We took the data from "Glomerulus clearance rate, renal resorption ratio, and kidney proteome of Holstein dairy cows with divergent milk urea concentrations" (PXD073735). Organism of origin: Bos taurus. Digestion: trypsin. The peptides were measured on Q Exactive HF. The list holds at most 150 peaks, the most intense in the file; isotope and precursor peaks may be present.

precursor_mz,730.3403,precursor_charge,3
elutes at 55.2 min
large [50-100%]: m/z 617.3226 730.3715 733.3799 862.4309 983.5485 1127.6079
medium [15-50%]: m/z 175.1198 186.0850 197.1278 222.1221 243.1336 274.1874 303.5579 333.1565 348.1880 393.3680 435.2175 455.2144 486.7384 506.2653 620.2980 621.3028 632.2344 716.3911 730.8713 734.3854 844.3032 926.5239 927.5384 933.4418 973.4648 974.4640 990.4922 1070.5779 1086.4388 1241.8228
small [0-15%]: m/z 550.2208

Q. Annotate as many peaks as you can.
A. {"862.4309": "y8", "733.3799": "y7", "620.2980": "y6", "990.4922": "y9", "435.2175": "y4", "844.3032": "b7", "973.4648": "y9-NH3", "455.2144": "internal PDLE", "974.4640": "y9-NH3 M+1", "632.2344": "b5", "1086.4388": "b9", "486.7384": "y9-H2O(2+)", "621.3028": "y6 M+1", "348.1880": "y3", "243.1336": "internal LE", "506.2653": "y5", "734.3854": "y7 M+1", "186.0850": "internal NA"}

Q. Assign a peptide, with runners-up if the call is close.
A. YYM(ox)ASPDLEIQEINASNSK, 99%

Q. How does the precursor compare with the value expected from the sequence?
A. The mass error is -0.2 ppm, as the calculated m/z is 730.3404.